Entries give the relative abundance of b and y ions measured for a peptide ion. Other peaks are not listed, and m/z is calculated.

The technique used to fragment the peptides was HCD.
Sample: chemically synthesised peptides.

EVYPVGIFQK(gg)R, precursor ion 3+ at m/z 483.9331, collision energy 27
175.12 -- 300 "y1"
229.12 -- 800 "b2"
346.70 -- 1400 "y4++"
392.18 -- 200 "b3"
403.24 -- 300 "y5++"
417.26 -- 800 "y2"
431.75 -- 600 "y6++"
481.28 -- 800 "y7++"
529.81 -- 9999 "y8++"
545.32 -- 1899 "y3"
611.34 -- 3999 "y9++"
645.32 -- 600 "b6"
692.38 -- 3701 "y4"
758.41 -- 300 "b7"
805.47 -- 500 "y5"
862.49 -- 3401 "y6"
961.56 -- 800 "y7"

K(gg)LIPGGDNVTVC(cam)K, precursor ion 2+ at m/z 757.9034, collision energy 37
147.11 -- 800 "y1"
307.14 -- 3999 "y2"
356.23 -- 3501 "b2"
406.21 -- 1200 "y3"
469.31 -- 9999 "b3"
507.26 -- 3100 "y4"
523.75 -- 900 "y10++"
720.37 -- 1100 "y6"
835.40 -- 300 "y7"
892.42 -- 700 "y8"
949.44 -- 1300 "y9"
1046.49 -- 8700 "y10"
1159.58 -- 1000 "y11"

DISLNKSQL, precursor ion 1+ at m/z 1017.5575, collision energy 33
229.12 -- 4699 "b2"
260.16 -- 700 "y2"
316.15 -- 9999 "b3"
347.19 -- 900 "y3"
429.23 -- 1600 "b4"
475.29 -- 7499 "y4"
543.28 -- 2099 "b5"
589.33 -- 5200 "y5"
671.37 -- 1200 "b6"
702.41 -- 1500 "y6"
758.40 -- 6899 "b7"
789.45 -- 1899 "y7"
886.46 -- 2500 "b8"
902.53 -- 700 "y8"

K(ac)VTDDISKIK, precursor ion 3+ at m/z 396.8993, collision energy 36
147.11 -- 5297 "y1"
238.17 -- 500 "y4++"
260.20 -- 6601 "y2"
270.18 -- 8900 "b2"
294.71 -- 200 "y5++"
371.23 -- 3300 "b3"
388.29 -- 2199 "y3"
460.26 -- 600 "y8++"
475.32 -- 9999 "y4"
486.26 -- 1999 "b4"
588.41 -- 1800 "y5"
601.28 -- 1899 "b5"
703.43 -- 2300 "y6"
818.46 -- 1700 "y7"
919.51 -- 900 "y8"

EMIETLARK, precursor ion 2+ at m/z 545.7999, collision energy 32
147.11 -- 700 "y1"
261.09 -- 6201 "b2"
294.70 -- 300 "y5++"
303.21 -- 700 "y2"
359.22 -- 800 "y6++"
374.17 -- 800 "b3"
374.25 -- 2099 "y3"
415.76 -- 3601 "y7++"
481.28 -- 1400 "y8++"
487.34 -- 2700 "y4"
503.22 -- 200 "b4"
588.38 -- 7900 "y5"
717.43 -- 9999 "y6"
830.51 -- 5497 "y7"
944.49 -- 300 "b8"
961.55 -- 200 "y8"

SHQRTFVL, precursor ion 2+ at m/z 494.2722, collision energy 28
132.10 -- 1500 "y1"
225.10 -- 6201 "b2"
231.17 -- 1200 "y2"
305.66 -- 900 "b5++"
353.16 -- 500 "b3"
379.19 -- 9999 "b6++"
428.72 -- 9398 "b7++"
450.76 -- 3701 "y7++"
509.26 -- 300 "b4"
610.31 -- 700 "b5"
635.39 -- 1500 "y5"
757.37 -- 4699 "b6"
763.45 -- 8100 "y6"
856.44 -- 2199 "b7"

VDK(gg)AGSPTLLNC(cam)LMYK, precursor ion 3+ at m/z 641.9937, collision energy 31
147.11 -- 2700 "y1"
215.10 -- 1000 "b2"
310.18 -- 2900 "y2"
435.72 -- 700 "b8++"
441.22 -- 2600 "y3"
457.24 -- 1100 "b3"
471.23 -- 500 "y7++"
528.28 -- 1400 "b4"
554.30 -- 1300 "y4"
578.30 -- 500 "y9++"
626.83 -- 1400 "y10++"
672.33 -- 3899 "b6"
714.33 -- 3000 "y5"
828.37 -- 9999 "y6"
855.44 -- 600 "y14++"
870.43 -- 3200 "b8"
941.46 -- 8100 "y7"
983.52 -- 3100 "b9"
1054.54 -- 3000 "y8"
1155.59 -- 800 "y9"
1252.64 -- 600 "y10"

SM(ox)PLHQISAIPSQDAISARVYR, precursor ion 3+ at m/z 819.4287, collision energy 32
175.12 -- 2199 "y1"
235.07 -- 1600 "b2"
332.13 -- 800 "b3"
468.27 -- 4399 "y8++"
582.27 -- 1300 "b5"
681.86 -- 6699 "y12++"
710.33 -- 1100 "b6"
738.40 -- 1600 "y13++"
773.92 -- 2900 "y14++"
817.44 -- 9599 "y15++"
873.98 -- 9999 "y16++"
935.54 -- 1300 "y8"
938.01 -- 9398 "y17++"
1006.54 -- 6298 "y18++"
1094.57 -- 700 "b10"
1111.61 -- 4499 "y20++"
1362.71 -- 1400 "y12"

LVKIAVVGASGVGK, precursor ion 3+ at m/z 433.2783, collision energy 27
147.11 -- 200 "y1"
204.13 -- 1600 "y2"
213.16 -- 500 "b2"
224.13 -- 200 "y5++"
259.65 -- 100 "y6++"
303.20 -- 500 "y3"
312.73 -- 300 "b6++"
337.70 -- 700 "y8++"
341.25 -- 200 "b3"
360.22 -- 1200 "y4"
447.26 -- 3100 "y5"
454.34 -- 300 "b4"
518.29 -- 1500 "y6"
525.38 -- 1500 "b5"
543.34 -- 700 "y12++"
575.31 -- 9999 "y7"
592.87 -- 200 "y13++"
624.44 -- 4599 "b6"
674.38 -- 1700 "y8"
723.51 -- 200 "b7"
780.53 -- 300 "b8"
844.49 -- 200 "y10"
957.57 -- 100 "y11"

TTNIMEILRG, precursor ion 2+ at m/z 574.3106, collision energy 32
203.10 -- 2300 "b2"
232.14 -- 600 "y2"
317.15 -- 2199 "b3"
345.22 -- 800 "y3"
430.23 -- 1000 "b4"
458.31 -- 1500 "y4"
561.27 -- 100 "b5"
587.35 -- 4099 "y5"
718.39 -- 9999 "y6"
831.48 -- 2800 "y7"
945.52 -- 5297 "y8"
1046.57 -- 200 "y9"

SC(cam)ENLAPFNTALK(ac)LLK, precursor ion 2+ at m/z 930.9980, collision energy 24
147.11 -- 100 "y1"
248.07 -- 600 "b2"
260.20 -- 200 "y2"
373.28 -- 300 "y3"
377.11 -- 400 "b3"
491.16 -- 900 "b4"
543.39 -- 300 "y4"
593.86 -- 300 "y10++"
604.24 -- 2099 "b5"
629.38 -- 200 "y11++"
656.47 -- 200 "y5"
675.28 -- 2700 "b6"
727.51 -- 100 "y6"
828.56 -- 200 "y7"
942.60 -- 300 "y8"
1089.67 -- 200 "y9"
1186.72 -- 9999 "y10"
1257.76 -- 3100 "y11"
1370.84 -- 400 "y12"
1484.88 -- 300 "y13"
1613.93 -- 100 "y14"

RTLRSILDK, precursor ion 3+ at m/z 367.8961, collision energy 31
147.11 -- 2400 "y1"
258.16 -- 300 "b2"
262.14 -- 900 "y2"
264.17 -- 1300 "b4++"
307.69 -- 2500 "b5++"
364.23 -- 3501 "b6++"
371.24 -- 500 "b3"
375.22 -- 500 "y3"
420.77 -- 2800 "b7++"
473.29 -- 200 "y8++"
478.29 -- 9999 "b8++"
488.31 -- 500 "y4"
575.34 -- 200 "y5"
727.46 -- 200 "b6"